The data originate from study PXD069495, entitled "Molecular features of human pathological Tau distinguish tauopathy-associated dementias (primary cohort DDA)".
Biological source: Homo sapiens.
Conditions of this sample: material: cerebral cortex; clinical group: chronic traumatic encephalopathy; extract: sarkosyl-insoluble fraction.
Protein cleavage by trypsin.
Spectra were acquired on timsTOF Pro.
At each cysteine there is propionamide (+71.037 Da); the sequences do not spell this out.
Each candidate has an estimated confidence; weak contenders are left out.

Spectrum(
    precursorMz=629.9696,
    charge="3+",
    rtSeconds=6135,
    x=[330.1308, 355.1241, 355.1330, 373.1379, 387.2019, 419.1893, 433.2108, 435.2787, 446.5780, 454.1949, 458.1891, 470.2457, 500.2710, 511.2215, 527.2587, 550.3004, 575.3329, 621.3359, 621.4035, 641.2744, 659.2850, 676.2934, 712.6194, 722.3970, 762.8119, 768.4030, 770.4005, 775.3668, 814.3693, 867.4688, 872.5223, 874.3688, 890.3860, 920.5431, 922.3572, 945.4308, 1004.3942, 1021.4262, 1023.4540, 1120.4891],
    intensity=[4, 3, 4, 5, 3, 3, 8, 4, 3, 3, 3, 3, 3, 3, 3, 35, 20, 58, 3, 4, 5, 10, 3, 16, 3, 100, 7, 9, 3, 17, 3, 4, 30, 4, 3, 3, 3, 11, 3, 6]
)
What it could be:
1. FGVEQDVDMVFAS(fo)FIR, high
Calculated mass: 1886.8873 Da | Precursor error: -0.2 ppm | Backbone bonds with an ion: 9 of 15 | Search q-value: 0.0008 | Protein: Pyruvate kinase PKM (PKM, P14618) | Measured neutral mass: 1886.887 Da | Stretches of unproven order: F1-E4, Q5-D6, F14-R16
Fragment assignments: {"435.2787": "y3+", "550.3004": "y4+", "621.3359": "y5+", "768.4030": "y6+", "867.4688": "y7+", "433.2108": "b4+", "676.2934": "b6+", "775.3668": "b7+", "890.3860": "b8+", "1021.4262": "b9+", "1120.4891": "b10+", "1004.3942": "b9-NH3+", "330.1308": "int(DVD)", "355.1241": "int(EQD-H2O)", "373.1379": "int(EQD)", "458.1891": "int(QDVD)"}